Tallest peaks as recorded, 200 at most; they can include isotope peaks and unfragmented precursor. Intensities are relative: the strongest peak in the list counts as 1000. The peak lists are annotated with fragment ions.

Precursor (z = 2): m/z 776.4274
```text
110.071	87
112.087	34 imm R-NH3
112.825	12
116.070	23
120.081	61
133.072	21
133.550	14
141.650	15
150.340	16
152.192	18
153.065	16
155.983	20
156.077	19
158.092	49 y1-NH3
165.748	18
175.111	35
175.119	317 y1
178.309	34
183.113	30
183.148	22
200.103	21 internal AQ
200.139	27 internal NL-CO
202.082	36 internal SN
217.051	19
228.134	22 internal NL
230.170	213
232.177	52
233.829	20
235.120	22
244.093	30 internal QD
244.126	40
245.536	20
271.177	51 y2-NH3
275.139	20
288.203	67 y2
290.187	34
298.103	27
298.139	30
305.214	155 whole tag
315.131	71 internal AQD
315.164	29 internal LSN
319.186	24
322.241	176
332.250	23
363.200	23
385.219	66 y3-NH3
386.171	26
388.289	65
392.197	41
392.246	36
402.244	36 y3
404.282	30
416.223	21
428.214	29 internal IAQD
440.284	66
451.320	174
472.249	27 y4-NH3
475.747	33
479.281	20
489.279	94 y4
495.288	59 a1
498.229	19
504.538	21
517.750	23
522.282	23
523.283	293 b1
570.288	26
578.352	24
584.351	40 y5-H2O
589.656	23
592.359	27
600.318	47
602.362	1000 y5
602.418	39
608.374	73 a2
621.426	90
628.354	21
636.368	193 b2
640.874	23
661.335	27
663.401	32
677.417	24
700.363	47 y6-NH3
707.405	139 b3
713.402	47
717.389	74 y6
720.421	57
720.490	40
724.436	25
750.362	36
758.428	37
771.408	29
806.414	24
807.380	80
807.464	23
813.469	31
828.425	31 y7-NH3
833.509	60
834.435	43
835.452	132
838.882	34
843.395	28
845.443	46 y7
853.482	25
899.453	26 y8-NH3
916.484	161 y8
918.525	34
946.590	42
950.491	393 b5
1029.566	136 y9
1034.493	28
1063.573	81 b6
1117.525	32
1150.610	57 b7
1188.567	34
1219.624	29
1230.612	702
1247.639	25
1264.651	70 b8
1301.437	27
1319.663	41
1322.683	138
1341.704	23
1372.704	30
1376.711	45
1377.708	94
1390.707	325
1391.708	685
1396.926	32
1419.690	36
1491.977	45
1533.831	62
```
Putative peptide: [TMTpro]-W[Dioxidation]IAQDLSNLR
Reliability: 90%
Not ruled out: n/a
Mods: a TMTpro tag on the N-terminus and dioxidation on W1; Mass error: +1.6 ppm; Share of listed intensity explained: 43%; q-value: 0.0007; Organism: Mus musculus

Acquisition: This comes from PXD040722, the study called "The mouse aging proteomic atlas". The sample comes from Mus musculus. Sample details: strain: C57BL/6J; genotype: wild type; mixed in run: ages 6, 15, 24 and 30 months. Cleavage enzyme: trypsin. Instrument of acquisition: Orbitrap Fusion Lumos.